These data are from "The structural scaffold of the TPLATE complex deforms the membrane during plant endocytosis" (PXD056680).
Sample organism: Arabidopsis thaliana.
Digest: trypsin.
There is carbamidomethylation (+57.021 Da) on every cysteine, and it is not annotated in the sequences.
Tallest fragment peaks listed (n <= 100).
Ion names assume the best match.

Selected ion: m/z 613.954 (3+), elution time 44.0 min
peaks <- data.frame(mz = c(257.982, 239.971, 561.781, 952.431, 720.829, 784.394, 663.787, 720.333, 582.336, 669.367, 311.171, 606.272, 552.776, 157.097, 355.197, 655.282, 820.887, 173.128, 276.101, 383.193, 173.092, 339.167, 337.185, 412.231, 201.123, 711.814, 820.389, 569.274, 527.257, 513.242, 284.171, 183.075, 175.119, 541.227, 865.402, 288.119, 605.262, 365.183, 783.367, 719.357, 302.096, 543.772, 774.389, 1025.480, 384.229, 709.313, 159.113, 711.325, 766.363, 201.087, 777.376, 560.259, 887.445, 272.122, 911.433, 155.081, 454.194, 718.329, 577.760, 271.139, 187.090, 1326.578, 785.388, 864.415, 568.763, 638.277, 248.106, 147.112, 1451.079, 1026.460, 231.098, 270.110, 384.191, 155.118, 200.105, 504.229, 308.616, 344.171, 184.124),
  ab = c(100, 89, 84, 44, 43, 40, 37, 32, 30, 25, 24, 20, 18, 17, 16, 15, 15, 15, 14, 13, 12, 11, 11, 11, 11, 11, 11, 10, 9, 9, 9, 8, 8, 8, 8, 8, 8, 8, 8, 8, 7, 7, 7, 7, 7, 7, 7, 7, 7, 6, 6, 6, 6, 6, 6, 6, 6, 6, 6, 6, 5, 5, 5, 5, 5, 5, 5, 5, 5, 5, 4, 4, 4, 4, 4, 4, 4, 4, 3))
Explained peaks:
m/z 147.112: y1 +K
m/z 284.171: y2 +H
m/z 412.231: y4 +GA
m/z 527.257: y5 +D
m/z 783.367: y7 +QQ
m/z 911.433: y8 +Q
m/z 1025.480: y9 +N
m/z 513.242: y9²⁺
m/z 577.760: y10²⁺ +E
m/z 606.272: y11²⁺ +G
m/z 1326.578: y12 +D
m/z 663.787: y12²⁺
m/z 720.333: y13²⁺ +L
m/z 820.389: y15²⁺ +SL
m/z 201.087: b2 +EA
m/z 288.119: b3 +S
m/z 504.229: y9-H2O²⁺
m/z 568.763: y10-H2O²⁺
m/z 655.282: y12-NH3²⁺
m/z 711.325: y13-H2O²⁺
m/z 711.814: y13-NH3²⁺
m/z 183.075: b2-H2O
m/z 270.110: b3-H2O
m/z 383.193: b4-H2O
m/z 173.092: a2
m/z 302.096: int DGE
m/z 720.829: y13²⁺ iso1
m/z 820.887: y15²⁺ iso1
Candidate: EASLLDGENQQQDGAHK - 0.99
Mods: none
Elemental formula: C74H118N24O31
Calculated mass: 1838.8395 Da
Cleavages seen: 13 of 16
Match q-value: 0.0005